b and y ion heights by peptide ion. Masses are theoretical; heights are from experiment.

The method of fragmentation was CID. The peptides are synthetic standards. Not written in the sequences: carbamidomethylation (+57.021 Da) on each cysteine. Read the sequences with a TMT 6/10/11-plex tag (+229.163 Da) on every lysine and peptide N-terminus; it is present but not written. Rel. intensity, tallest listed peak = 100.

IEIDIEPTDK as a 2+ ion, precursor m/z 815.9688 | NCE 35
343.254 18 b1
376.276 81 y1
472.297 38 b2
491.303 6 y2
580.324 1 y8^2
585.381 18 b3
592.350 3 y3
689.403 88 y4
700.408 100 b4
931.530 39 y6
942.535 47 b6
1039.587 1 b7
1046.557 15 y7
1159.641 11 y8
1255.662 18 b9
1288.683 6 y9

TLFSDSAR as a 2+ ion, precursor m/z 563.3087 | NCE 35
175.119 7 y1
246.156 1 y2
268.127 1 y5^2
331.218 7 b1
333.188 70 y3
444.302 10 b2
448.215 2 y4
535.247 4 y5
591.370 10 b3
678.402 5 b4
682.315 9 y6
793.429 100 b5
795.400 14 y7
880.461 10 b6
951.498 10 b7

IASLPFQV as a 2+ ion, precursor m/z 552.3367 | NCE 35
246.145 5 y2
393.213 1 y3
414.291 2 b2
490.266 49 y4
501.323 4 b3
603.350 1 y5
614.407 100 b4
711.460 1 b5
858.529 15 b6
986.587 1 b7

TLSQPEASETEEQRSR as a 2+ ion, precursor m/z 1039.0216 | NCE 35
331.218 12 b1
418.252 2 y3
444.302 23 b2
531.334 34 b3
546.311 39 y4
596.781 1 y10^2
659.393 100 b4
661.303 5 y11^2
675.353 34 y5
709.829 7 y12^2
756.445 4 b5
773.858 5 y13^2
804.396 5 y6
817.374 12 y14^2
873.916 16 y15^2
885.488 73 b6
905.444 49 y7
908.450 13 b14^2
951.966 48 b15^2
956.525 20 b7
1043.557 6 b8
1121.518 7 y9
1172.600 45 b9
1192.555 54 y10
1273.647 7 b10
1321.598 2 y11
1402.690 61 b11
1418.651 43 y12
1531.733 50 b12
1546.709 2 y13
1633.741 6 y14
1659.791 5 b13
1746.825 2 y15
1815.892 10 b14
1902.924 12 b15

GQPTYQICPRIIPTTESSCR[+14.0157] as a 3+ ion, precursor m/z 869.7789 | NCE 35
287.192 6 b1
415.250 21 b2
436.197 2 y3
476.214 1 y8^2
512.303 1 b3
523.229 17 y4
532.756 3 y9^2
613.351 8 b4
652.272 2 y5
715.874 36 y12^2
753.320 4 y6
772.416 14 b11^2
776.414 13 b5
795.890 4 y13^2
828.958 36 b12^2
852.432 10 y14^2
854.367 6 y7
877.485 4 b13^2
904.473 19 b6
916.461 4 y15^2
928.009 7 b14^2
951.420 36 y8
978.532 7 b15^2
997.993 7 y16^2
1017.557 14 b7
1043.054 46 b16^2
1048.517 7 y17^2
1064.504 12 y9
1086.570 13 b17^2
1097.043 100 y18^2
1130.086 13 b18^2
1161.073 4 y19^2
1177.587 23 y10
1210.101 15 b19^2
1656.909 2 b12

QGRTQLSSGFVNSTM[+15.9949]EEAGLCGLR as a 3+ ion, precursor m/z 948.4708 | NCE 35
572.817 6 b9^2
646.351 12 b10^2
675.361 19 y6
695.886 25 b11^2
746.398 19 y7
752.907 19 b12^2
846.947 12 b14^2
875.440 19 y8
913.542 38 b6
920.465 100 b15^2
922.419 62 y17^2
984.986 12 b16^2
1004.483 12 y9
1049.507 6 b17^2
1085.026 6 b18^2
1087.606 6 b8
1151.518 6 y10
1335.147 6 b23^2
1390.764 6 b11
1453.641 6 y13